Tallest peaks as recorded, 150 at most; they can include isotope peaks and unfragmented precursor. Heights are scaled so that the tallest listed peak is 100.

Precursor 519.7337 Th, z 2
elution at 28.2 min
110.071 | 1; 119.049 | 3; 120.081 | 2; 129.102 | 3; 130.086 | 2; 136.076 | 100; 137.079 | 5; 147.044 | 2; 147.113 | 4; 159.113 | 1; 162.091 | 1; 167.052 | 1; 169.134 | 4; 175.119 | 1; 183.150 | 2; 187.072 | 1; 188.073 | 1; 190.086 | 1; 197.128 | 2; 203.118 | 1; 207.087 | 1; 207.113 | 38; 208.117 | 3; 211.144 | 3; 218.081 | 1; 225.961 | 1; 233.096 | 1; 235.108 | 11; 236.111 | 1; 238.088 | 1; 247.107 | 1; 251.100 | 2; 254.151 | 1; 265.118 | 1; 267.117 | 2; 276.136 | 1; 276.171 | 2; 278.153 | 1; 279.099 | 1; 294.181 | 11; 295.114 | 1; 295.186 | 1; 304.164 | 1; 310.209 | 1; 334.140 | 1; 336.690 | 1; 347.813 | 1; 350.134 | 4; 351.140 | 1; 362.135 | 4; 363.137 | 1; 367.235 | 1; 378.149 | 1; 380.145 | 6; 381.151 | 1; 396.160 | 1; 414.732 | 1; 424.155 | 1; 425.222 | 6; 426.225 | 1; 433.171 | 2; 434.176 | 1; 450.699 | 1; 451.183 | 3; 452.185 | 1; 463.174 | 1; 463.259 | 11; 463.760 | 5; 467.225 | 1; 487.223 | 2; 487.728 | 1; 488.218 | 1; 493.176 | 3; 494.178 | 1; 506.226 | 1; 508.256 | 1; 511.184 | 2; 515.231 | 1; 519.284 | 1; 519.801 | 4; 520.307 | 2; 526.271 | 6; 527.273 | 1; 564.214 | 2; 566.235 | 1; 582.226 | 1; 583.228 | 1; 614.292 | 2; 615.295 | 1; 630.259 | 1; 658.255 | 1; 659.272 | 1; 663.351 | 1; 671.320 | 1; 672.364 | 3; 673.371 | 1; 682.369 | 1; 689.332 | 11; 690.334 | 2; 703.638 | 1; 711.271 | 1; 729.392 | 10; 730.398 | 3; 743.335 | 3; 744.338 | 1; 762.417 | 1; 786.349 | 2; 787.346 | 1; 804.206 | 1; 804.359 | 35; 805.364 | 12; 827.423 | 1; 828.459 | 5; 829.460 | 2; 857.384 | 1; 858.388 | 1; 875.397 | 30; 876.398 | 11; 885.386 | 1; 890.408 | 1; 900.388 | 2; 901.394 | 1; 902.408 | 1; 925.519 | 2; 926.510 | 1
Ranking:
- YADYTMFK [0.99]
Modified residues: none | Calculated monoisotopic mass: 1037.4528 Da | Precursor error: +0.0 ppm | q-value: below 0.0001
Labelled peaks: 147.113 [y1], 294.181 [y2], 425.222 [y3], 526.271 [y4], 689.332 [y5], 804.359 [y6], 875.397 [y7], 235.108 [b2], 350.134 [b3], 129.102 [y1-H2O], 130.086 [y1-NH3], 276.171 [y2-H2O], 508.256 [y4-H2O], 671.320 [y5-H2O], 786.349 [y6-H2O], 857.384 [y7-H2O], 207.113 [a2], 187.072 [AD internal], 233.096 [TM internal], 247.107 [YT-H2O internal], 265.118 [YT internal], 279.099 [DY internal], 362.135 [DYT-H2O internal], 378.149 [YTM-H2O internal], 380.145 [DYT internal], 396.160 [YTM internal], 451.183 [ADYT internal], 511.184 [DYTM internal], 120.081 [imm(F)], 136.076 [imm(Y)], 137.079 [imm(Y) isotope], 208.117 [a2 isotope], 236.111 [b2 isotope], 295.186 [y2 isotope], 351.140 [b3 isotope], 363.137 [DYT-H2O internal isotope], 381.151 [DYT internal isotope], 426.225 [y3 isotope], 452.185 [ADYT internal isotope], 527.273 [y4 isotope], 690.334 [y5 isotope], 787.346 [y6-H2O isotope], 805.364 [y6 isotope], 858.388 [y7-H2O isotope], 876.398 [y7 isotope]
Further peaks fit a co-eluting peptide: M[Oxidation]FEFYER, 2+, precursor 519.22. Ions: 175.119 [y1], 304.164 [y2], 424.155 [b3], 467.225 [y3], 614.292 [y4], 743.335 [y5], 890.408 [y6]

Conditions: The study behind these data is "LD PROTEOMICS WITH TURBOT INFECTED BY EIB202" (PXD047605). The sample was sourced from Scophthalmus maximus. Recorded for this sample: material: liver lipid droplets; time: 48 hours post-injection; treatment: PBS injection (control). Protease used: trypsin. Spectra from Q Exactive HF, fragmentation method HCD.